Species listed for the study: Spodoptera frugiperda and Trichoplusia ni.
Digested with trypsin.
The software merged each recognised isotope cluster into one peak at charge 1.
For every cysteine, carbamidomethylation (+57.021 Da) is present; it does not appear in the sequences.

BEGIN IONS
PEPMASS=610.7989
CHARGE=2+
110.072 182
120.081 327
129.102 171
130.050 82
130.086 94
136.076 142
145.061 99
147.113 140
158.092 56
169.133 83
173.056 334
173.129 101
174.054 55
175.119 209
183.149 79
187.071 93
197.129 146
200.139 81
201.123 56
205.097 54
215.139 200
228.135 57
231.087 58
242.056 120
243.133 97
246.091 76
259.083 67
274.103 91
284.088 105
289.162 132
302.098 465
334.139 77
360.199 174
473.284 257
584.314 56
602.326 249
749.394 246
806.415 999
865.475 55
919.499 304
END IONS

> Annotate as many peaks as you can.
175.119 = y1+ +R, 289.162 = y3+ +GG, 360.199 = y4+ +A, 473.284 = y5+ +L, 602.326 = y6+ +E, 749.394 = y7+ +F, 806.415 = y8+ +G, 919.499 = y9+ +L, 173.056 = b2+ +DG, 302.098 = b3+ +E, 158.092 = y1-NH3+, 584.314 = y6-H2O+, 284.088 = b3-H2O+, 145.061 = a2+, 274.103 = a3+, 187.071 = GE internal, 205.097 = GF internal, 215.139 = EL-CO internal, 243.133 = EL internal, 334.139 = GFE internal, 120.081 = imm. F

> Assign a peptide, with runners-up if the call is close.
DGELGFELAGGR
How sure: almost certain, 99%